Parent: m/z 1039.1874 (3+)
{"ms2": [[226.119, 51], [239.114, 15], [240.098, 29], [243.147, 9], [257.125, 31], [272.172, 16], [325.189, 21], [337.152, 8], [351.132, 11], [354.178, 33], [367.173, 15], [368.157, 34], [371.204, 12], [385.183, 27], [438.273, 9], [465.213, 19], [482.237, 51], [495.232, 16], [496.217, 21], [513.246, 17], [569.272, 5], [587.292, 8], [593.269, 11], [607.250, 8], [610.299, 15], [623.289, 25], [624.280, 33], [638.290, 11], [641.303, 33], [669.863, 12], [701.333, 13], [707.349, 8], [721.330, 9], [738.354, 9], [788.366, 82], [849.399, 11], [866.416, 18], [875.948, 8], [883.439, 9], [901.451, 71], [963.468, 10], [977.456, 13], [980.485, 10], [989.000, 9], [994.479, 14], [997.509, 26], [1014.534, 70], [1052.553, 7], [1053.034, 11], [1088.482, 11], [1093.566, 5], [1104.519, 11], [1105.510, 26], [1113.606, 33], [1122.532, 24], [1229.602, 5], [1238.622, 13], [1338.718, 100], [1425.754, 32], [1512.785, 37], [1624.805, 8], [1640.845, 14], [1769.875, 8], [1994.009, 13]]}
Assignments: {"y2": 272.172, "y5": 587.292, "y6": 701.333, "y7": 788.366, "y8": 901.451, "y9": 1014.534, "y10": 1113.606, "y12": 1338.718, "y12^2": 669.863, "y13": 1425.754, "y14": 1512.785, "y15": 1640.845, "y18": 1994.009, "y18^2": 997.509, "b2": 257.125, "b3": 385.183, "b4": 513.246, "b5": 641.303, "b6": 738.354, "b7": 866.416, "b8": 994.479, "b9": 1122.532, "y8-H2O": 883.439, "y16-H2O^2": 875.948, "y18-NH3^2": 989.000, "y19-NH3^2": 1053.034, "y22-NH3^2": 1229.602, "b2-H2O": 239.114, "b2-NH3": 240.098, "b3-H2O": 367.173, "b3-NH3": 368.157, "b4-H2O": 495.232, "b4-NH3": 496.217, "b5-H2O": 623.289, "b5-NH3": 624.280, "b6-NH3": 721.330, "b8-NH3": 977.456, "b9-H2O": 1104.519, "b9-NH3": 1105.510, "internal QP": 226.119, "internal PQV": 325.189, "internal QQP": 354.178, "internal PQVI": 438.273, "internal QQQP": 482.237, "internal PQQQS": 569.272, "internal PQQQPQ": 707.349}
Ranking:
  QQQQQPQQQPQQQSSPQVIISNNNSPR (prob. 99%)
Chemical formula: C127H207N45O47 | Theoretical neutral mass: 3114.5191 Da | Mass error: +6.8 ppm | Share of listed intensity explained: 86% | Backbone bonds with an ion: 19 of 26 | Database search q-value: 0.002 | Specificity: one end was not made by the enzyme

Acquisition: organism=Dictyostelium discoideum. Digestion: trypsin. Fragment spectra were generated by HCD and measured on Q Exactive.